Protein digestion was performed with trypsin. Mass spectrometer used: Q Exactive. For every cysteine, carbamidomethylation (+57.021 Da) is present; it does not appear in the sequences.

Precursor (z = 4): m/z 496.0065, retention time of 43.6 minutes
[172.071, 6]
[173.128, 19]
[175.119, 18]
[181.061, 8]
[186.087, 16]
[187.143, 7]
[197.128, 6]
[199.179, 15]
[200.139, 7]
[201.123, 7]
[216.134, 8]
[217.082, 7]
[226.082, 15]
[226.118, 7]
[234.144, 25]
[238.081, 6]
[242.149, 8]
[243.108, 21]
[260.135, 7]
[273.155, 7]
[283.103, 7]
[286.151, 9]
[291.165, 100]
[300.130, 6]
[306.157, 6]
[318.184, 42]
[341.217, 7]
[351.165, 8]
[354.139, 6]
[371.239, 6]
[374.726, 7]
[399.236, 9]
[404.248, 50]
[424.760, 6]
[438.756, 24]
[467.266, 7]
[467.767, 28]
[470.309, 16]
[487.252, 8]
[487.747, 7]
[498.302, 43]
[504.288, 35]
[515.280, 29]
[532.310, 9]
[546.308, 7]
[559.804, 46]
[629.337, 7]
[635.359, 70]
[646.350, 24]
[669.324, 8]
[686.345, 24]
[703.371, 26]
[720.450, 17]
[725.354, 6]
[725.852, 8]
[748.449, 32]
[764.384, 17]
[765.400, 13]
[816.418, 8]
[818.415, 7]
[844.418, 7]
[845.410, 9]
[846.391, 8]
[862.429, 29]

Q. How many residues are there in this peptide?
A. Residue count: 18.

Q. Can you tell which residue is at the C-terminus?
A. Lysine, symbol K.

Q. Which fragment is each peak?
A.
* 234.144 = y2 +SK
* 291.165 = y3 +G
* 404.248 = y4 +I
* 532.310 = y5 +Q
* 646.350 = y6 +N
* 703.371 = y7 +G
* 286.151 = b2 +RE
* 399.236 = b3 +I
* 748.449 = b6 +LHV
* 374.726 = b6 2+
* 438.756 = b7 2+ +Q
* 467.266 = b8 2+ +G
* 559.804 = b10 2+ +GQ
* 725.354 = b13 2+ +CGN
* 216.134 = y2-H2O
* 273.155 = y3-H2O
* 515.280 = y5-NH3
* 686.345 = y7-NH3
* 371.239 = a3
* 720.450 = a6
* 172.071 = internal GN
* 186.087 = internal QG
* 242.149 = internal QI
* 243.108 = internal NQ
* 300.130 = internal GNQ
* 725.852 = b13 2+ isotope

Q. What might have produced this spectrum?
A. REILHVQGGQCGNQIGSK
Confidence: 99%